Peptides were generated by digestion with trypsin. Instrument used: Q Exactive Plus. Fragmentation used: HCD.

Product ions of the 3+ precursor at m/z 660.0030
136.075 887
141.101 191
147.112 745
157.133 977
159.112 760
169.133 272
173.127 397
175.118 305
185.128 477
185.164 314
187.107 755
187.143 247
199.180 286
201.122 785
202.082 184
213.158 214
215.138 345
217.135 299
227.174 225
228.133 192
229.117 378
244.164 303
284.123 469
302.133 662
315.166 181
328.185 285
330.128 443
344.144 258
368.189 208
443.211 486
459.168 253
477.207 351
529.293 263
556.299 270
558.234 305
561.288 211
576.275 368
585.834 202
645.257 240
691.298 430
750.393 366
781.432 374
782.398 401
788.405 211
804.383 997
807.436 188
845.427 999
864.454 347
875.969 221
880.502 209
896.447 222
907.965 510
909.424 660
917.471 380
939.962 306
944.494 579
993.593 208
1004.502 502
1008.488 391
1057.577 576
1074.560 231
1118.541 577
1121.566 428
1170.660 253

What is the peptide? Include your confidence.
VSDIDDVILVGGM[Oxidation]TRM[Oxidation]PK (confident)

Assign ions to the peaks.
y1	147.112
y2	244.164
y8	909.424
y9	1008.488
y10	1121.566
y10^2+	561.288
y14^2+	782.398
y16^2+	896.447
y17^2+	939.962
b2	187.107
b3	302.133
y7-CH4SO	788.405
y8-CH4SO	845.427
y9-CH4SO	944.494
y10-CH4SO	1057.577
y10-CH4SO^2+	529.293
y11-CH4SO	1170.660
y14-CH4SO^2+	750.393
y16-CH4SO^2+	864.454
y17-CH4SO^2+	907.965
b3-H2O	284.123
a2	159.112
DVI internal	328.185
DDV internal	330.128
DID internal	344.144
IDDV internal	443.211
DIDD internal	459.168

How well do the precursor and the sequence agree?
theoretical_mz=660.0043; error=-2.0 ppm.

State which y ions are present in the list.
y1, y2, y8, y9, y10, y14, y16 and y17.

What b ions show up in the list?
b2 and b3.